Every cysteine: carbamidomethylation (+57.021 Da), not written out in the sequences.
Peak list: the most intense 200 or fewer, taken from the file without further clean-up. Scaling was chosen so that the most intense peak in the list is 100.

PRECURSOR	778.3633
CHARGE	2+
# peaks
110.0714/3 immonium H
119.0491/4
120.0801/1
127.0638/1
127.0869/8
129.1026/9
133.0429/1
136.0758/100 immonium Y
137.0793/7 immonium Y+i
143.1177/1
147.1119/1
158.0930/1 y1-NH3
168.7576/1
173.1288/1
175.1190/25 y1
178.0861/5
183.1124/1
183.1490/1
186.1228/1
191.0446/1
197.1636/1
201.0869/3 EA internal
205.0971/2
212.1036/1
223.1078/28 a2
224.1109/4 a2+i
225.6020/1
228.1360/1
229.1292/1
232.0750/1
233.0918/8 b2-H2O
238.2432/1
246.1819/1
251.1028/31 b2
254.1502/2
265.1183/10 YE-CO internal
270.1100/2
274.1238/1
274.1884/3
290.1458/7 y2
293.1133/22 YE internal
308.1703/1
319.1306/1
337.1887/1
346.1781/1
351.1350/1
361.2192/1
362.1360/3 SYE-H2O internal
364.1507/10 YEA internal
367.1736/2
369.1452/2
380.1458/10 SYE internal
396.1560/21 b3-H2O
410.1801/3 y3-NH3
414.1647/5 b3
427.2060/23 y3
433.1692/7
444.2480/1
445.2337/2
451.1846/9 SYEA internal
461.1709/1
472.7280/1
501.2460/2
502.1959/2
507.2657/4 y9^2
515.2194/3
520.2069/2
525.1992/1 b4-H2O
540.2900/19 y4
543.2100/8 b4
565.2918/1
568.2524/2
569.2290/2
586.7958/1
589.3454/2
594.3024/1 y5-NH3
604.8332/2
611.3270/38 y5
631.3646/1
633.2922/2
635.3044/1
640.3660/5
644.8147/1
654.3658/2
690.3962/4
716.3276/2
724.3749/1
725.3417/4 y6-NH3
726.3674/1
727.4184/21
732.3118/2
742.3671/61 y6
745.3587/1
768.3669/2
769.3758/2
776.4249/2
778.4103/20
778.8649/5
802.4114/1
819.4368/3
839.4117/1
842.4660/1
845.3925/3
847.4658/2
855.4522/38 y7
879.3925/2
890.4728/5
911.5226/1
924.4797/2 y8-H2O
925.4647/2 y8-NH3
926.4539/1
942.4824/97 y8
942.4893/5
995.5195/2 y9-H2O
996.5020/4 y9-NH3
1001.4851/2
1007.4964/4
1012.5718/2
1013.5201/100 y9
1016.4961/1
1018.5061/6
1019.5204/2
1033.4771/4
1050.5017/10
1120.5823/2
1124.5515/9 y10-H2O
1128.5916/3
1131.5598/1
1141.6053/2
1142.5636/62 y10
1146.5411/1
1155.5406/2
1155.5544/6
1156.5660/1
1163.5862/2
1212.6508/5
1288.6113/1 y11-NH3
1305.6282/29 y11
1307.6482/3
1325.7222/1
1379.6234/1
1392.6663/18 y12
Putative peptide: YSYEASLMALHDR, 99%
Chemical formula: C68H102N18O22S | Matched intensity: 77% | Bond coverage: 12 of 12 | Neutral mass: 1554.712 Da

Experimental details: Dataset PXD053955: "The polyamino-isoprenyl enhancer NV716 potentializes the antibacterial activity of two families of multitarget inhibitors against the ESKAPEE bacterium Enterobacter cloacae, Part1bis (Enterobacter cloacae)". Taxonomy: Enterobacter cloacae. Sample details: strain: ATCC 23355; material: cell lysate; extract: streptavidin enrichment of click-labelled proteins. The protease here was trypsin. Instrument | Q Exactive Plus. Fragment peaks have been charge-reduced to 1+ wherever their charge could be determined.